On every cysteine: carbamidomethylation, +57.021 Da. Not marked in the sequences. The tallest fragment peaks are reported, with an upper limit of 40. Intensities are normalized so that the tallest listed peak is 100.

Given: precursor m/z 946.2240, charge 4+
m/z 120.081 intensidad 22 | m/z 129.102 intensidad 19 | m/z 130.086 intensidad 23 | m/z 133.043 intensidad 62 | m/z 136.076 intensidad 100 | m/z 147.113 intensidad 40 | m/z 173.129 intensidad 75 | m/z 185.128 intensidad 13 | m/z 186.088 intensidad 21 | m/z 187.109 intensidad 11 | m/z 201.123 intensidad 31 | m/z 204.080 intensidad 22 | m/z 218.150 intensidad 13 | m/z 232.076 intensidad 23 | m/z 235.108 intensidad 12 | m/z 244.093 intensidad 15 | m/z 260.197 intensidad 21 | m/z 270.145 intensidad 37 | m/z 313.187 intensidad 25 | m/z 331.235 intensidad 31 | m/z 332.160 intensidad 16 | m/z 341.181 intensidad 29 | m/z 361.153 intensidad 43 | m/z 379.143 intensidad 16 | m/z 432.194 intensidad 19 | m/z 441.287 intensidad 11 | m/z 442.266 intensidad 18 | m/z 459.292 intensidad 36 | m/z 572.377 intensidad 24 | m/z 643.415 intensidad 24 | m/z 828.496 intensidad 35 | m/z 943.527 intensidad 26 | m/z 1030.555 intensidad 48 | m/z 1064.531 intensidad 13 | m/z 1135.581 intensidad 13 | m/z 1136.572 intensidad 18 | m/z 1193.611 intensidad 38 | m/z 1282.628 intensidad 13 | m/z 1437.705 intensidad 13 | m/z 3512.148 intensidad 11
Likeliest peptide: SLCAFGGLDAVTHALEAYVSVLANEYSDGQALQALK
Certainty: 90%
Could also be: -
Mods: only the fixed ones
Chemical formula: C167H261N43O55S
Calculated monoisotopic mass: 3780.8669 Da
Precursor mass error: +0.0 ppm
Matched intensity: 83%
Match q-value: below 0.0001
Protein match: Aldehyde-alcohol dehydrogenase (adhE, B4EXR9)
Protein positions: 645-680
Protein's organism: Proteus mirabilis
Order not fixed by the main ion series: S1-L2, F5-E25, G29-Q30
What each peak is:
136.076: immonium Y
173.129: a2
133.043: immonium C(cam)
1030.555: y10
361.153: b3
147.113: y1
1193.611: y11
459.292: y4
828.496: y8
201.123: b2
331.235: y3
943.527: y9
313.187: int. QAL
572.377: y5
643.415: y6
232.076: int. CA
130.086: y1-NH3
120.081: immonium F
204.080: int. CA-CO
260.197: y2
186.088: int. AN
129.102: y1-H2O
432.194: b4
442.266: y4-NH3
379.143: int. CAF
244.093: int. NE
185.128: int. AL
235.108: int. AY
187.109: int. VS

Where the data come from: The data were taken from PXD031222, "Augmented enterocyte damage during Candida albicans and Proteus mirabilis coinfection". Species listed for the study: Candida albicans and Proteus mirabilis HI4320. Sample details: strain: HI4320; medium: KBM cell culture medium; treatment: none (unconditioned medium); time: 5 h. Enzymatic digestion was performed using trypsin. The measurements were made on Q Exactive HF.